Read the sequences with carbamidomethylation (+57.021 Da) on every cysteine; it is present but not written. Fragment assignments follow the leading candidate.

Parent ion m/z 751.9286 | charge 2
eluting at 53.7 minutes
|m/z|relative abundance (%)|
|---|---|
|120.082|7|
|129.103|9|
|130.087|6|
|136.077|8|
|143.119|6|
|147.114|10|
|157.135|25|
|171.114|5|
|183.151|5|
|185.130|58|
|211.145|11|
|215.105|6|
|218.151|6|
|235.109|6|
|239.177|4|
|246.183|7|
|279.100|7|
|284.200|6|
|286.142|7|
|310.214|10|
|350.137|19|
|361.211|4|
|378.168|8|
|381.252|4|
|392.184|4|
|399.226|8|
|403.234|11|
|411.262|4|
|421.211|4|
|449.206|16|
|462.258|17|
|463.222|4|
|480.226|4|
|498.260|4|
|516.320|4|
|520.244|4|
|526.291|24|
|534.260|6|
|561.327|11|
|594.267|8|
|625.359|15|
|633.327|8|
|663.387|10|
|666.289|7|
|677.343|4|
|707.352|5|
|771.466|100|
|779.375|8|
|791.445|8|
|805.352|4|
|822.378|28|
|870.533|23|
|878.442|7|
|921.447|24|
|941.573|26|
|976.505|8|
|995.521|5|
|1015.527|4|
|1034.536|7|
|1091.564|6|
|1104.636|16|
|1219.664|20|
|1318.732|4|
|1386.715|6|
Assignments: 147.114 -> y1 +K, 246.183 -> y2 +V, 361.211 -> y3 +D, 462.258 -> y4 +T, 561.327 -> y5 +V, 771.466 -> y7 +PL, 870.533 -> y8 +V, 941.573 -> y9 +A, 1104.636 -> y10 +Y, 1219.664 -> y11 +D, 1318.732 -> y12 +V, 185.130 -> b2 +LA, 284.200 -> b3 +V, 399.226 -> b4 +D, 633.327 -> b6 +YA, 129.103 -> y1-18, 130.087 -> y1-17, 157.135 -> a2, 143.119 -> int AV-28, 171.114 -> int AV, 183.151 -> int PL-28, 211.145 -> int PL, 215.105 -> int VD, 235.109 -> int YA, 279.100 -> int DY, 286.142 -> int AVD, 310.214 -> int VPL, 350.137 -> int DYA, 378.168 -> int VDY, 381.252 -> int AVPL, 411.262 -> int PLVT, 449.206 -> int AVDY, 526.291 -> int PLVTD, 625.359 -> int PLVTDV, 136.077 -> Imm-Y
ID: LAVDYAVPLVTDVK - 99%
Modified residues: none
Monoisotopic mass: 1501.8392 Da
Error: +2.3 ppm
Cleavages seen: 11 of 13
Observed mass: 1501.843 Da
Residues whose order the peaks leave open: L1-A2, P8-L9

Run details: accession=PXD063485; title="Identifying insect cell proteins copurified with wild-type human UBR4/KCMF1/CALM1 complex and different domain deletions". Sample from Trichoplusia ni. Experimental condition: strain: High Five cells; material: purified recombinant human UBR4/KCMF1/CALM1 complex with copurified insect proteins; extract: HisTrap affinity and size-exclusion purification. The protease here was trypsin. Instrument = Orbitrap Exploris 480; fragmentation = HCD.